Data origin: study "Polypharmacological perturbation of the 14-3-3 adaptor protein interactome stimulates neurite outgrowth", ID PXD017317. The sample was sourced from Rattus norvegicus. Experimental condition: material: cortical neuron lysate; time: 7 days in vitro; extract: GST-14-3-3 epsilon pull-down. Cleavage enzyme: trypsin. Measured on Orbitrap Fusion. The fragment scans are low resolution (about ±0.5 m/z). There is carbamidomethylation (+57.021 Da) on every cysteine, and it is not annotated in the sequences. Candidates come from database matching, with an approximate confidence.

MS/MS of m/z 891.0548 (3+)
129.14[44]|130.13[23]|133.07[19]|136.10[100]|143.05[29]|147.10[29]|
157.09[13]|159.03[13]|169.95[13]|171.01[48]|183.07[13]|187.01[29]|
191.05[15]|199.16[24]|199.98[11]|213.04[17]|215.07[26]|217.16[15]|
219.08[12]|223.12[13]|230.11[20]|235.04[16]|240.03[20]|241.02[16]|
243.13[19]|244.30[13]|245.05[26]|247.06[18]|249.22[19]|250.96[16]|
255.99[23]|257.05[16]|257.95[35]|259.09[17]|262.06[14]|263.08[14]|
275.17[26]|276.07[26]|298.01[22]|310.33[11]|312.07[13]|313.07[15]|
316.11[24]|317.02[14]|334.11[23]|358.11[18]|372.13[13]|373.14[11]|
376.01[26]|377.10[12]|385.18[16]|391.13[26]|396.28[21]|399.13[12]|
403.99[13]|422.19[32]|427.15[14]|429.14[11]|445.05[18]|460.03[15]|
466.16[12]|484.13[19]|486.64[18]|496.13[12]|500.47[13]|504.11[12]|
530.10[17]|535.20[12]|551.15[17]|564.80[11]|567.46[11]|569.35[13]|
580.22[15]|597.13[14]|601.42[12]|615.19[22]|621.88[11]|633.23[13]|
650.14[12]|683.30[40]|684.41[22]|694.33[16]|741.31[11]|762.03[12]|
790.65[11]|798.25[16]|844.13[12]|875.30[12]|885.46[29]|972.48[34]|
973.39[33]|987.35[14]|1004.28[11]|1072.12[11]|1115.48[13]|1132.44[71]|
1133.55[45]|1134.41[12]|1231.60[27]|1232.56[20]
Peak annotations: 129.14 -> y1-H2O; 136.10 -> imm(Y); 143.05 -> a2; 147.10 -> y1; 171.01 -> b2; 230.11 -> a3; 257.95 -> b3; 275.17 -> y2; 422.19 -> y3; 504.11 -> b5; 569.35 -> y4; 615.19 -> b6-H2O; 633.23 -> b6; 683.30 -> y5; 684.41 -> y5 isotope; 741.31 -> y12++; 875.30 -> b8; 885.46 -> y7; 972.48 -> y8; 1004.28 -> b9; 1115.48 -> y9-NH3; 1132.44 -> y9; 1133.55 -> y9 isotope; 1231.60 -> y10; 1232.56 -> y10 isotope
Assignment: IGSMDELEEGESYVCSSDNFFKK, probability 0.99
Molecular formula: C114H171N27O43S2
Calculated monoisotopic mass: 2670.1465 Da
Mass error: -1.5 ppm
Share of listed intensity explained: 38%
Cleavages seen: 16 of 22